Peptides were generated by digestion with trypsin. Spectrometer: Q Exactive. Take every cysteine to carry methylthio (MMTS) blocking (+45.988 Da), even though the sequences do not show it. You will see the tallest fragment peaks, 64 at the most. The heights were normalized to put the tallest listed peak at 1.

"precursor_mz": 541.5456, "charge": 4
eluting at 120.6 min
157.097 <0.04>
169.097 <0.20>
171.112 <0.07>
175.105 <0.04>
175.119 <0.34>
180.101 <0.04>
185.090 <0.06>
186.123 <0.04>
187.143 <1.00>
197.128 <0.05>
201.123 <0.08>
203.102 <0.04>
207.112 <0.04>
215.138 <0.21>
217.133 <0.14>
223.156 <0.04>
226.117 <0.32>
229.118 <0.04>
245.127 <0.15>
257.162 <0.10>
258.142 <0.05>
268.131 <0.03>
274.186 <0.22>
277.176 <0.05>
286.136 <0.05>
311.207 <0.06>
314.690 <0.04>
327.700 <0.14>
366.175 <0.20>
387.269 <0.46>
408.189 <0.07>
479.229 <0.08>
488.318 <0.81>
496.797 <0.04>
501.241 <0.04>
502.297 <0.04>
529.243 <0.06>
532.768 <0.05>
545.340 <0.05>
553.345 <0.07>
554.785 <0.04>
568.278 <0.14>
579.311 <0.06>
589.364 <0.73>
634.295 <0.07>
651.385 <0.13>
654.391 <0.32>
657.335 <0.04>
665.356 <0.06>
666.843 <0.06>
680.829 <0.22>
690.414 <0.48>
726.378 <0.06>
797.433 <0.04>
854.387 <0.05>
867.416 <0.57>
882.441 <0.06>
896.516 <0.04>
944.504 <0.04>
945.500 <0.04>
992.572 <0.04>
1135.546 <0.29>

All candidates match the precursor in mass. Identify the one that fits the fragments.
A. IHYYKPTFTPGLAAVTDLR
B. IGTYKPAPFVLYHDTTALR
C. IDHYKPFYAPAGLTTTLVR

C fits best. Count of matched b and y ions: 1 for A, 2 for B and 15 for C.

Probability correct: 0.99
Matched peaks:
mz,ion
175.119,y1
274.186,y2
387.269,y3
488.318,y4
589.364,y5
690.414,y6
229.118,b2
366.175,b3
529.243,b4
657.335,b5
532.768,b8^2+
1135.546,b9
568.278,b9^2+
680.829,b12^2+
945.500,b17^2+
257.162,y2-NH3
201.123,a2
501.241,a4
169.097,internal AP
171.112,internal GL
175.105,internal TT-CO
185.090,internal TT-H2O
187.143,internal LT-CO
197.128,internal LT-H2O
203.102,internal TT
215.138,internal LT
217.133,internal PF-CO
226.117,internal PAG
245.127,internal PF
408.189,internal PFY
479.229,internal PFYA